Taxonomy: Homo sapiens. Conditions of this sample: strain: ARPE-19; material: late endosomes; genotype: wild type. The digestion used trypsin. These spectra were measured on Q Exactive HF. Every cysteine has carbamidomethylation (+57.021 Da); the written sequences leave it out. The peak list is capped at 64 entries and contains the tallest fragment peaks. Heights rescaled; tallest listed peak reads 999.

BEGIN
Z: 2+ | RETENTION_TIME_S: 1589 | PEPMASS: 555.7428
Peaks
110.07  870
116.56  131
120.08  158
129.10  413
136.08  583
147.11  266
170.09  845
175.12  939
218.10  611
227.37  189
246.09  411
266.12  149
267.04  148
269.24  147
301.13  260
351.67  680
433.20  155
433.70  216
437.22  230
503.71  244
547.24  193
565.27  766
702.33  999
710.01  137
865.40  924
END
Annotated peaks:
175.12 y1 +R
437.22 y3 +FD
565.27 y4 +Q
702.33 y5 +H
351.67 y5(2+)
865.40 y6 +Y
246.09 b2 +NM
218.10 a2
266.12 internal HQ
301.13 internal YH
110.07 Imm-H
120.08 Imm-F
136.08 Imm-Y
What it could be:
1. NMYHQFDR (secure)
Modified residues: none | Explained intensity: 71% | Bond coverage: 5 of 7 | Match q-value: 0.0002 | Organism: Homo sapiens | Neutral mass: 1109.471 Da | Order taken from the database: N1-M2, F6-D7